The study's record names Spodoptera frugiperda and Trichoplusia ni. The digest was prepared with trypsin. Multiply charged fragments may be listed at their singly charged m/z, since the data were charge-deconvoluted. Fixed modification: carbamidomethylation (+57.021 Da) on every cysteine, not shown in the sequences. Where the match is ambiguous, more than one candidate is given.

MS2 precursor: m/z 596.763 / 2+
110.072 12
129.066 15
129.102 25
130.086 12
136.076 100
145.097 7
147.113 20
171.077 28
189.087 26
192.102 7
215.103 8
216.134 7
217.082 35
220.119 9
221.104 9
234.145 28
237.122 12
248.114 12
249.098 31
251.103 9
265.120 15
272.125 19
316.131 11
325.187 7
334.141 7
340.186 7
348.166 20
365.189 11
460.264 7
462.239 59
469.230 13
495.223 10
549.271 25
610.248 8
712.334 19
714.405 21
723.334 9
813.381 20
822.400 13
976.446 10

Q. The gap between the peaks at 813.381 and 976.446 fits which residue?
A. Subtraction gives 163.065, which matches the residue mass of tyrosine (Y) (163.063).

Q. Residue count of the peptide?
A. The peptide has 10 residues.

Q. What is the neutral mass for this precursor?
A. Neutral mass: 1191.511 Da; formula: (m/z − 1.00728) × 2.

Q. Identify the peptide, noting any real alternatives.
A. TDYTYSPMSK [secure, 99%]

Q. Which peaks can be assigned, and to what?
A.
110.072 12 unassigned
129.066 15 unassigned
129.102 25 y1-H2O
130.086 12 y1-NH3
136.076 100 immonium Y
145.097 7 unassigned
147.113 20 y1
171.077 28 unassigned
189.087 26 a2
192.102 7 unassigned
215.103 8 unassigned
216.134 7 y2-H2O
217.082 35 b2
220.119 9 unassigned
221.104 9 unassigned
234.145 28 y2
237.122 12 int YT-CO
248.114 12 unassigned
249.098 31 unassigned
251.103 9 int YS
265.120 15 int YT
272.125 19 unassigned
316.131 11 int SPM
325.187 7 unassigned
334.141 7 unassigned
340.186 7 unassigned
348.166 20 unassigned
365.189 11 y3
460.264 7 unassigned
462.239 59 y4
469.230 13 unassigned
495.223 10 unassigned
549.271 25 y5
610.248 8 unassigned
712.334 19 y6
714.405 21 unassigned
723.334 9 unassigned
813.381 20 y7
822.400 13 unassigned
976.446 10 y8